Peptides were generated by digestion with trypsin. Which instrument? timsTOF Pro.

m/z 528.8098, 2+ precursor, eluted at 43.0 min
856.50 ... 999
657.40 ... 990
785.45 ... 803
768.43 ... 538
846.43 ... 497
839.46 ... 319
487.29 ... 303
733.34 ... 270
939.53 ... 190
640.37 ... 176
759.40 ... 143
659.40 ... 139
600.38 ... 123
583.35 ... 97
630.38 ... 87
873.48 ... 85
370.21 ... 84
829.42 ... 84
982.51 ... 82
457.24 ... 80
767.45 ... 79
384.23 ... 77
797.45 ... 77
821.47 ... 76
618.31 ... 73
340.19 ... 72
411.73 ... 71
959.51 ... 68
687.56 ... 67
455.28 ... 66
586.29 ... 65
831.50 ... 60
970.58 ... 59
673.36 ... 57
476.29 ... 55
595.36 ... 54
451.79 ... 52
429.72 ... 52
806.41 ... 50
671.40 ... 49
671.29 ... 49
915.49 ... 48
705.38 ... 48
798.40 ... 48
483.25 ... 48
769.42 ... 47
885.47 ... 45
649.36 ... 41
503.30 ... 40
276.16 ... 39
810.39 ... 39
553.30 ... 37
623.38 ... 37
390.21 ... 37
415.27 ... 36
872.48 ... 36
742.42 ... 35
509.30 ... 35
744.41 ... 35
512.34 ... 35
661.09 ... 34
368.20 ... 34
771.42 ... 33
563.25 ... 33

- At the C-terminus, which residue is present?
  Residue: arginine (R).

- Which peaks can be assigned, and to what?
  370.21 = internal LAQG | 457.24 = b5 | 487.29 = y4 | 553.30 = b6-NH3 | 583.35 = y5-NH3 | 600.38 = y5 | 640.37 = y6-NH3 | 657.40 = y6 | 768.43 = y7-NH3 | 769.42 = b8 | 785.45 = y7 | 839.46 = y8-NH3 | 856.50 = y8

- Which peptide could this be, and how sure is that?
  SLAQGIAQLR
Chance of being right: 99%

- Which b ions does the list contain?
  b5 and b8.

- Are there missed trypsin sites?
  None were missed.